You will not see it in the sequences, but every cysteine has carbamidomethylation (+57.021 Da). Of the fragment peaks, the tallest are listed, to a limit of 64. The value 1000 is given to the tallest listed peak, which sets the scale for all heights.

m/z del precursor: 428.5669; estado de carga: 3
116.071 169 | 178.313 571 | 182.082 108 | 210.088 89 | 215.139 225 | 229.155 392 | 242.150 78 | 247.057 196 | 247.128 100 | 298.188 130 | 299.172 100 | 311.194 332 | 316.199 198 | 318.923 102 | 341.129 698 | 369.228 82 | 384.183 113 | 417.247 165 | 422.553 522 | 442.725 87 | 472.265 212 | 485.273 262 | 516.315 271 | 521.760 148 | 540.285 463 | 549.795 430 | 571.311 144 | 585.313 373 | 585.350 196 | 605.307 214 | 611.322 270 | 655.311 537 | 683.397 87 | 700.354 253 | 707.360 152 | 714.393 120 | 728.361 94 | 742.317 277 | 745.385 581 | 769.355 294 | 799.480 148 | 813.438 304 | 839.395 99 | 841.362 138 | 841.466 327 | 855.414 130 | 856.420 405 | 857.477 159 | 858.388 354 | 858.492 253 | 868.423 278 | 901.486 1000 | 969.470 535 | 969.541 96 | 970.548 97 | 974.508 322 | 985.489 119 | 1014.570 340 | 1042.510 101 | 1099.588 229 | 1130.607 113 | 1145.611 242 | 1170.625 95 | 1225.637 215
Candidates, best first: {"HRYPELREAL": "99%"}
PTMs: none | Calculated monoisotopic mass: 1282.6782 Da | Error: +0.5 ppm | Backbone bonds with an ion: 8 of 9 | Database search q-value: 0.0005 | Protein match: Carboxypeptidase E (CPE, P16870) | Location: 54-63 | Species: Homo sapiens | Measured neutral mass: 1282.679 Da
Peak assignments:
z4	472.27
z5	585.35
z6	714.39
z8	974.51
z9	1130.61
c2	311.19
c4	571.31
c5	700.35
c6	813.44
c7	969.54
c7(2+)	485.27
c8(2+)	549.80
c9(2+)	585.31
c7 13C	970.55

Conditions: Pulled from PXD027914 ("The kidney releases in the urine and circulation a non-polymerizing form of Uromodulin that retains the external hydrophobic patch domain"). Species sampled: Homo sapiens. Sample details: method: Orbitrap Fusion Lumos, chymotrypsin digest, EThcD. The enzyme used for digestion was chymotrypsin. Precursors were fragmented using EThcD.